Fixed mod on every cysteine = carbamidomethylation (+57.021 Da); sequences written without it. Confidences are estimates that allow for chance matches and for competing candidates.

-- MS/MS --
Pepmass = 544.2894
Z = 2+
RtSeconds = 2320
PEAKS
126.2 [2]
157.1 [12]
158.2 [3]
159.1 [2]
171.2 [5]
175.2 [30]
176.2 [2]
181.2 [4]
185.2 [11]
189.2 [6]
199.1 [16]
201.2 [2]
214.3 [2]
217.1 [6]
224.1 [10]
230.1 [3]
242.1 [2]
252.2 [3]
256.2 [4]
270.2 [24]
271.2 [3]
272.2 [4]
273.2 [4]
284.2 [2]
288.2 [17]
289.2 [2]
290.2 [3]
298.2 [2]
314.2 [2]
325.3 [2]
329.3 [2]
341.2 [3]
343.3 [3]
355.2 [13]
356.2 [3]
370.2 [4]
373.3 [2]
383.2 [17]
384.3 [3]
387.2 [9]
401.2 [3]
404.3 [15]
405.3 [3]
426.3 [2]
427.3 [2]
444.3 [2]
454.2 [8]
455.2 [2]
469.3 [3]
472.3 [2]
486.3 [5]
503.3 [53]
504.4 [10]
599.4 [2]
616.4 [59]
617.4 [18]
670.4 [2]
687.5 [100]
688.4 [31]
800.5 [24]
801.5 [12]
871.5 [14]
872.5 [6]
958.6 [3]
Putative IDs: {"ESALAIVNDR": 0.99}
Molecular formula: C45H78N14O17 | Calculated mass: 1086.5669 Da | Error: -2.5 ppm | Matched intensity: 82% | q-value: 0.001 | Neutral mass: 1086.564 Da | Order taken from the database: none
Matched peaks: 175.2 [y1 +R], 290.2 [y2 +D], 404.3 [y3 +N], 503.3 [y4 +V], 616.4 [y5 +I], 687.5 [y6 +A], 800.5 [y7 +L], 871.5 [y8 +A], 958.6 [y9 +S], 217.1 [b2 +ES], 288.2 [b3 +A], 401.2 [b4 +L], 472.3 [b5 +A], 157.1 [y1-H2O], 272.2 [y2-H2O], 387.2 [y3-NH3], 486.3 [y4-NH3], 599.4 [y5-NH3], 670.4 [y6-NH3], 199.1 [b2-H2O], 270.2 [b3-H2O], 383.2 [b4-H2O], 454.2 [b5-H2O], 189.2 [a2], 373.3 [a4], 405.3 [y3 isotope], 504.4 [y4 isotope], 617.4 [y5 isotope], 688.4 [y6 isotope], 801.5 [y7 isotope], 872.5 [y8 isotope]

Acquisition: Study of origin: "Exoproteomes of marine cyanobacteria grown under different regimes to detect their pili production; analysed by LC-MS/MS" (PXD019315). The origin of the sample is Synechococcus sp. Experimental condition: strain: WH7803; genotype: wild type; medium: ASW medium. Protein cleavage by trypsin. Acquisition details: instrument Orbitrap Fusion, fragmentation HCD. Fragments were measured at unit resolution, so match them within 0.5 m/z.